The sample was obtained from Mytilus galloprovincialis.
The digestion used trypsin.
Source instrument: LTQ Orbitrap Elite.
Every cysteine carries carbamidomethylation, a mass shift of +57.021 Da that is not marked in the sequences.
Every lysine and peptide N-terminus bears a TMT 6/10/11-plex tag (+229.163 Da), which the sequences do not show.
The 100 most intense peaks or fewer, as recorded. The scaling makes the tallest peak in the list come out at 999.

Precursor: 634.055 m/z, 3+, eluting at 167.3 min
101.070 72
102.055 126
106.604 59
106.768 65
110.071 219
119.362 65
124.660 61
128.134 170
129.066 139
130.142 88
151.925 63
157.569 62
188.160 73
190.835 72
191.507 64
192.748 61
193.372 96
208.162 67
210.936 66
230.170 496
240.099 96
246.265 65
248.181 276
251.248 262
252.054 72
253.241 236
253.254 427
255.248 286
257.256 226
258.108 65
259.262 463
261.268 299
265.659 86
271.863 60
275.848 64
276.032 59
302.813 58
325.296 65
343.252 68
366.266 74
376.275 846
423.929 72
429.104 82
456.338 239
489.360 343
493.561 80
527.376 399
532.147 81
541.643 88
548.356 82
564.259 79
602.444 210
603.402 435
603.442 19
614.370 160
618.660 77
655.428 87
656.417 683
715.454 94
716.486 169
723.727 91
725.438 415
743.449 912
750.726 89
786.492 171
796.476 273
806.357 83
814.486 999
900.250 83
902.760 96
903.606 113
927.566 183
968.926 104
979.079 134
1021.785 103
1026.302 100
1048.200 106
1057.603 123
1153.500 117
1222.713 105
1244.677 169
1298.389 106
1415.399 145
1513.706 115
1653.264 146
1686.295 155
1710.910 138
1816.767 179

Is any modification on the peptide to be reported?
No, none.

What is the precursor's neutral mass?
The calculation (m/z − 1.00728) × 3 returns 1899.143 Da.

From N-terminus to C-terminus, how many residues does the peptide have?
The peptide has 13 residues.

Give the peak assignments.
101.07 (Q immonium); 102.06 (E immonium); 128.13 (reporter ion); 130.14 (reporter ion); 230.17 (intact tag); 240.10 (internal EQ-H2O); 258.11 (internal EQ); 343.25 (b1+); 376.28 (y1+); 456.34 (b2+); 489.36 (y2+); 527.38 (b3+); 603.40 (y3+); 656.42 (b4+); 715.45 (a5+); 716.49 (y4+); 725.44 (b5-H2O+); 743.45 (b5+); 786.49 (a6+); 796.48 (b6-H2O+); 814.49 (b6+); 927.57 (b7+)

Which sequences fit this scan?
LLAESALEQLNLK (firm, 99%)